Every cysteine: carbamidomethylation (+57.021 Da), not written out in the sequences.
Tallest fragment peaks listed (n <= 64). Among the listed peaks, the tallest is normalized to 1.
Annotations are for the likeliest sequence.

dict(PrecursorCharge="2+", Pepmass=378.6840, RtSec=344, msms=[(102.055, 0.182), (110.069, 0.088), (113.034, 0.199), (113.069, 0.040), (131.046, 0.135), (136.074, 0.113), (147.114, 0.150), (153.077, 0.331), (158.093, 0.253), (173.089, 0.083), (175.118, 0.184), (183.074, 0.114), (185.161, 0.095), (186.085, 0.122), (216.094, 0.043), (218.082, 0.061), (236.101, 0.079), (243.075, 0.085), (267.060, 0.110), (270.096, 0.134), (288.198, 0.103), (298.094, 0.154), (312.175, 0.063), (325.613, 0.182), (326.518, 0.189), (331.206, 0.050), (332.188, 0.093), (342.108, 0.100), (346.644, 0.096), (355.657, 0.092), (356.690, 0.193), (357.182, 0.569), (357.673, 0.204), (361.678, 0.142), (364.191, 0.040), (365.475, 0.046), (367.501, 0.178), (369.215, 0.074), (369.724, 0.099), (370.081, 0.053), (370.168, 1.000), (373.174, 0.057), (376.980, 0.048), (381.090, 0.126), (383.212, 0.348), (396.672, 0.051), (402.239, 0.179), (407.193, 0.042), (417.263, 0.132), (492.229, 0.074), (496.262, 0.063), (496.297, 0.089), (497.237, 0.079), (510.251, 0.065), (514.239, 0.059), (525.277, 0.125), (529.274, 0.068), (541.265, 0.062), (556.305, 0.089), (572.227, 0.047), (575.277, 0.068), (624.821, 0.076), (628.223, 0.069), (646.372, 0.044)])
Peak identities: 175.118: y1+ +R | 541.265: y5+ | 216.094: b2+ +TN | 370.168: b4+ +PG | 158.093: y1-NH3+
Match: TNPGDPR
Reliability: 0.70

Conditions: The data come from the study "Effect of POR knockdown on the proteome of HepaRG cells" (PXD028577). The sample originates from Homo sapiens. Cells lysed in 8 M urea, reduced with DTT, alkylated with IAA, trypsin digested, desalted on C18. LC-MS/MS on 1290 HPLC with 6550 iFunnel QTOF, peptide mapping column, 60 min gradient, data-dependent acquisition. Recorded for this sample: strain: HepaRG; material: differentiated HepaRG cells; genotype: vector control. enzyme=trypsin. The mass spectrometer used for acquisition was 6550 iFunnel Q-TOF LC/MS.